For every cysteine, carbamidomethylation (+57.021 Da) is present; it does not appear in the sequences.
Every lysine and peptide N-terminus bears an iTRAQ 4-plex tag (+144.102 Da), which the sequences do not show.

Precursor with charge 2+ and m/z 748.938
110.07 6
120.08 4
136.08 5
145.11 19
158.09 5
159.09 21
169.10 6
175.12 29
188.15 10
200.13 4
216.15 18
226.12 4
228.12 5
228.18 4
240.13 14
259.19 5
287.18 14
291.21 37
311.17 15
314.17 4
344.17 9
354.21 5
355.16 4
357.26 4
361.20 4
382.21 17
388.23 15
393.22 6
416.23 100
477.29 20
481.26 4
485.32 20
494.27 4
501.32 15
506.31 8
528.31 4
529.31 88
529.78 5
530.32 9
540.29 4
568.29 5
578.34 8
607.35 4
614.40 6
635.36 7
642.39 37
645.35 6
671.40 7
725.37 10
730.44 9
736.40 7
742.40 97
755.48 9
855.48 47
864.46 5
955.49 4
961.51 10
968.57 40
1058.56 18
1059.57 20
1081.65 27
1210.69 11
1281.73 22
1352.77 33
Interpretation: AAELLLPAAAAWR [very high]
Modifications: only the fixed ones; Formula: C67[13C]3H113N18[15N]O17; Cleavages seen: 9 of 12; Taxon: Mus musculus; Residues whose order the peaks leave open: none
Annotation: 145.11 intact tag; 158.09 y1-17; 159.09 imm. W; 169.10 int(PA); 175.12 y1; 188.15 a1; 216.15 b1; 240.13 int(PAA); 259.19 a2; 287.18 b2; 311.17 int(PAAA); 314.17 int(AEL); 344.17 y2-17; 361.20 y2; 382.21 int(PAAAA); 388.23 a3; 416.23 b3; 501.32 a4; 529.31 b4; 568.29 int(PAAAAW); 614.40 a5; 642.39 b5; 645.35 y6; 725.37 y7-17; 742.40 y7; 755.48 b6; 855.48 y8; 968.57 y9; 1081.65 y10; 1210.69 y11; 1281.73 y12

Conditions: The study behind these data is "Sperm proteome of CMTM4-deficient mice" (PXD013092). Derived from Mus musculus. Experimental condition: material: sperm; itraq mix: Cmtm4 knockout and wild type. Proteins were subjected to digestion with trypsin. Acquisition instrument: Q Exactive.